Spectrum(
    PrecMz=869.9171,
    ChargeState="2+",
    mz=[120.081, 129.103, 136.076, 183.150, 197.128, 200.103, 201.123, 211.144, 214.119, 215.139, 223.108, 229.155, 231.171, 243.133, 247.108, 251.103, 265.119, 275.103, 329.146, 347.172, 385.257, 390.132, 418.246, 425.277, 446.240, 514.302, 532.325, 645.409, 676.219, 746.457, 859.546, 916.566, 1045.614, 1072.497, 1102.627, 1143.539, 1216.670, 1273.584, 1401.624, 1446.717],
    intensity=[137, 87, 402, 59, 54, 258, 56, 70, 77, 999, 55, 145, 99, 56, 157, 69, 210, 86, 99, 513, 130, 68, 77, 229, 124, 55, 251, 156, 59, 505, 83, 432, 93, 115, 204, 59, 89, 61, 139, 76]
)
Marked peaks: internal IT at 215.139, y6 at 746.457, y8 at 916.566, Imm-Y at 136.076, y4 at 532.325, a2 at 265.119, y10 at 1102.627, y5 at 645.409, y2 at 229.155, Imm-F at 120.081, y3 at 385.257, y9 at 1045.614, y11 at 1216.670, b2-H2O at 275.103, y7 at 859.546, y13 at 1446.717, y2-H2O at 211.144, b3-H2O at 390.132, b6-H2O at 676.219, y9-H2O++ at 514.302, internal IT-H2O at 197.128
Plausible peptides:
  EYDDNGEGITIFRPL, probability 99%
Theoretical neutral mass: 1737.8210 Da | Precursor mass error: -0.8 ppm | Cleavages seen: 11 of 14 | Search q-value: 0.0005 | Protein: Protein disulfide-isomerase A3 (Pdia3, P27773) | Protein positions: 195-209 | Organism: Mus musculus | Precursor neutral mass: 1737.820 Da | Order taken from the database: E1-Y2, P14-L15

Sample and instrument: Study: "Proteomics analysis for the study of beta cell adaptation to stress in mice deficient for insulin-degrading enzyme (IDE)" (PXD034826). organism=Mus musculus. Proteins were cut into peptides with trypsin. Measurements were performed with timsTOF as the instrument. Peaks come from MaxQuant's processed lists, in which most multiply charged fragments are given as 1+.